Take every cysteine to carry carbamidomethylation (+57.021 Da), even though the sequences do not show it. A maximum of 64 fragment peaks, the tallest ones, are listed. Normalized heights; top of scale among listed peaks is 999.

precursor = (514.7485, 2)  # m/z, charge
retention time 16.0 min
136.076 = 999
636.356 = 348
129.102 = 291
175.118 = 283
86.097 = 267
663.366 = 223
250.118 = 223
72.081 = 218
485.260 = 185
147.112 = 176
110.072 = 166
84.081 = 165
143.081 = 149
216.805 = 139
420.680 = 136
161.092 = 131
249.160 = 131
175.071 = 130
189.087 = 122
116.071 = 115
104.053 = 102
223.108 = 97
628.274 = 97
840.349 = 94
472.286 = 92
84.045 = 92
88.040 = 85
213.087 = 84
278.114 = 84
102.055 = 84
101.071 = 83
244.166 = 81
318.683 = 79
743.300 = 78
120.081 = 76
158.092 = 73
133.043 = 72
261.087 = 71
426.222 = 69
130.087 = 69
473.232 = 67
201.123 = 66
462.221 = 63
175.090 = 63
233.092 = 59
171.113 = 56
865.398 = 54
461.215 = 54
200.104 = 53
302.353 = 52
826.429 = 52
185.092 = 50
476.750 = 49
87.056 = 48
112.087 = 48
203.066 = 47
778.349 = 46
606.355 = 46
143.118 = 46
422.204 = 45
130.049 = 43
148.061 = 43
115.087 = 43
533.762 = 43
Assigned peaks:
mz,ion
175.118,y1
426.222,y3
636.356,y5
318.683,y5²⁺
278.114,b2
158.092,y1-NH3
261.087,b2-NH3
87.056,a1
250.118,a2
86.097,imm L/I
88.040,imm D
110.072,imm H
112.087,imm R-NH3
136.076,imm Y
Putative peptide: NYDPINHR (prob. 95%)
PTMs: none
Chemical formula: C44H65N15O14
Calculated monoisotopic mass: 1027.4835 Da
Share of listed intensity explained: 38%
Cleavages seen: 4 of 7
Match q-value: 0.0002
From protein: Dynein heavy chain (QR46_1326, A0A132NY92)
Protein positions: 511-518
Species: Giardia duodenalis
Precursor neutral mass: 1027.482 Da

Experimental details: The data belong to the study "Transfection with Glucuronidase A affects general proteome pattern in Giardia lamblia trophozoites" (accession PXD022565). Material from Giardia duodenalis assemblage B was analysed. The sample: strain: WBC6; material: trophozoites; genotype: wild type (untransfected); medium: modified TYI-S-33. Proteolysis: trypsin. Fragment spectra were generated by HCD and measured on Q Exactive HF.